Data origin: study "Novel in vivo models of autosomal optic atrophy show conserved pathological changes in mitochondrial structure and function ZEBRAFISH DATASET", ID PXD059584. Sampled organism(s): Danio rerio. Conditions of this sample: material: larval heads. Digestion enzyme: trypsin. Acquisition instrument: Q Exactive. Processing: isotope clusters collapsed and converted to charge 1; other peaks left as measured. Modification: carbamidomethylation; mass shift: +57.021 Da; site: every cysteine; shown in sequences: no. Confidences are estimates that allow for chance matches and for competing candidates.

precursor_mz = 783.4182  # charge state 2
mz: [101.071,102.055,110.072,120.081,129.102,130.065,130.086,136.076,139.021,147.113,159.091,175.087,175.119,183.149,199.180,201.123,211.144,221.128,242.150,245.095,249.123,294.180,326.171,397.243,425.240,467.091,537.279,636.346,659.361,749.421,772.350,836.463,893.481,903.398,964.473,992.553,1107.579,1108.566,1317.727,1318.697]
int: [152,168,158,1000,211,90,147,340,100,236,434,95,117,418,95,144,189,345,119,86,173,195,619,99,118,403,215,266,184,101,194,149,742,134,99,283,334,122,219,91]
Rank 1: TFPLDVGSIVGFTGR (prob. 99%)
Chemical formula: C72H112N18O21
Monoisotopic mass: 1564.8249 Da
Backbone bonds with an ion: 8 of 14
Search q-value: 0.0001
Source protein: Prolyl endopeptidase isoform X1 (prep, A0AC58I311)
Location: 373-387
Precursor neutral mass: 1564.822 Da
Peaks accounted for: 120.081 immonium F, 175.119 y1, 183.149 internal PL-CO, 201.123 internal SI, 211.144 internal PL, 221.128 a2, 249.123 b2, 326.171 internal PLD, 425.240 internal PLDV, 537.279 y5, 636.346 y6, 659.361 y13^2, 836.463 y8, 893.481 y9, 992.553 y10, 1107.579 y11, 1317.727 y13